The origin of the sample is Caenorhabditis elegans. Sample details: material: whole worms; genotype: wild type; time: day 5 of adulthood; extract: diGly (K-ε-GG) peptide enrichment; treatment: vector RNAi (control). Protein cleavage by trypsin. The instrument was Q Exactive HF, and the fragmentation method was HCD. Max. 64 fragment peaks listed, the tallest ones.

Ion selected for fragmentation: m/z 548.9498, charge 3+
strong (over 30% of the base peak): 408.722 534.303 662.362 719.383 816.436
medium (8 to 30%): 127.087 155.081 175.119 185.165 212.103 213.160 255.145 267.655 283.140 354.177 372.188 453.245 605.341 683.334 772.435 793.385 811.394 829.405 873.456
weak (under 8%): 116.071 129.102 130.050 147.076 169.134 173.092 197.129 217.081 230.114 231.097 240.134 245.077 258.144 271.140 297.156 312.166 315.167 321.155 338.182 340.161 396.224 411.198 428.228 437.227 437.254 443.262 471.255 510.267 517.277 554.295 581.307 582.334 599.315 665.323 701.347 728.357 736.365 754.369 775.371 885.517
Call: EK(gg)VTEAGPGGAPVYR
Reliability: firm, 99%
Also possible: n/a
Formula: C71H113N21O24
Theoretical neutral mass: 1643.8267 Da
Error: +0.5 ppm
Matched intensity: 79%
Backbone bonds with an ion: 12 of 14
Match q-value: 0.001
From protein: Plectin/eS10 N-terminal domain-containing protein (rps-10, O01869)
Residues: 124-138
Species: Caenorhabditis elegans
Measured neutral mass: 1643.828 Da
Order taken from the database: E1-K2, T4-E5
Annotated peaks: 175.12 y_1 | 338.18 y_2 | 437.25 y_3 | 534.30 y_4 | 267.66 y_4++ | 605.34 y_5 | 662.36 y_6 | 719.38 y_7 | 816.44 y_8 | 408.72 y_8++ | 873.46 y_9 | 437.23 y_9++ | 372.19 b_2 | 471.26 b_3 | 701.35 b_5 | 829.41 b_7 | 321.16 y_2-NH3 | 517.28 y_4-NH3 | 354.18 b_2-H2O | 453.25 b_3-H2O | 554.30 b_4-H2O | 683.33 b_5-H2O | 754.37 b_6-H2O | 811.39 b_7-H2O | 443.26 a_3 | 127.09 internal GP-CO | 155.08 internal GP | 169.13 internal PV-CO | 197.13 internal PV | 212.10 internal GPG | 231.10 internal TE | 283.14 internal AGPG